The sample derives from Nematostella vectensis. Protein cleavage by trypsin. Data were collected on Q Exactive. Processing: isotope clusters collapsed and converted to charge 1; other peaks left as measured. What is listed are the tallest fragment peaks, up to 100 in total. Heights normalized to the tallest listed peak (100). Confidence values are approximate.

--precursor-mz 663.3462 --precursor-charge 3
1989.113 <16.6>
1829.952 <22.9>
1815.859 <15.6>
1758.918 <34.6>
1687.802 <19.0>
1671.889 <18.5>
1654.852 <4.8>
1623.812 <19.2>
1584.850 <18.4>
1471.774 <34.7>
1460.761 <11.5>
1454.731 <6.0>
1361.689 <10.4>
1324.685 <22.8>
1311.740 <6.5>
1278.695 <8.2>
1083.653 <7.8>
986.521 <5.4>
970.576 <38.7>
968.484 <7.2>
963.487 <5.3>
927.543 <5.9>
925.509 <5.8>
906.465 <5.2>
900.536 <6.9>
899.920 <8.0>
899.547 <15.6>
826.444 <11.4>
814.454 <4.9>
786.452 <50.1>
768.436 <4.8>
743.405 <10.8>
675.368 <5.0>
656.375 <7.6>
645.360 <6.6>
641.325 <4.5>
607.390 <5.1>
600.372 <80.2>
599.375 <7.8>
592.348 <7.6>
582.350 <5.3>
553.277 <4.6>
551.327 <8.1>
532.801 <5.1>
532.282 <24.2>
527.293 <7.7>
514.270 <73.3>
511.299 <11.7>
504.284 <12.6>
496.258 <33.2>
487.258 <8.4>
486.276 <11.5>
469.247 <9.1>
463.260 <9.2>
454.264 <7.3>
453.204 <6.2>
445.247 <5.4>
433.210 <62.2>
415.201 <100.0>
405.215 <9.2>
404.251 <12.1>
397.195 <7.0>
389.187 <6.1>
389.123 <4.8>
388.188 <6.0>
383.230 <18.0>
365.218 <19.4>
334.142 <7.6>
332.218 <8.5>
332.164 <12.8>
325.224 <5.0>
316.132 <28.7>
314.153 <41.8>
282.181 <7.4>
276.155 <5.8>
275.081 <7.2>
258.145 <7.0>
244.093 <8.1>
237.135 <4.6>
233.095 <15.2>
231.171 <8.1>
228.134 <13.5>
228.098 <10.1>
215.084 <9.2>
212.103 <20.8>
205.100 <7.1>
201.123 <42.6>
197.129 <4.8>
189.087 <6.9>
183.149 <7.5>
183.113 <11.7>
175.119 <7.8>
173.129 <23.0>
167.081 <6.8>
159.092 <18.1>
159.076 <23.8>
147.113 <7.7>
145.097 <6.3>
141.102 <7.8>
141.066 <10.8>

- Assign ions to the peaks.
  147.113 [y1 +K], 276.155 [y2 +E], 404.251 [y3 +K], 600.372 [y5 +PV], 786.452 [y6 +W], 970.576 [y8 +AI], 1083.653 [y9 +L], 1311.740 [y11 +NN], 656.375 [y11(2+)], 1471.774 [y12 +C[+57.0215]], 1584.850 [y13 +L], 1671.889 [y14 +S], 1758.918 [y15 +S], 1829.952 [y16 +A], 159.076 [b2 +AS], 258.145 [y2-18], 768.436 [y6-18], 1654.852 [y14-17], 141.066 [b2-18], 212.103 [b3-18], 325.224 [internal PVK], 389.123 [internal C[+57.0215]NN], 454.264 [internal PVKE], 511.299 [internal WPVK], 159.092 [W immonium]

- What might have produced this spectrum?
  ASASSLC[+57.0215]NNLAIWPVKEK (almost certain)

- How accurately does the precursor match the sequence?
  The error is -1.5 ppm, given a calculated m/z of 663.3472.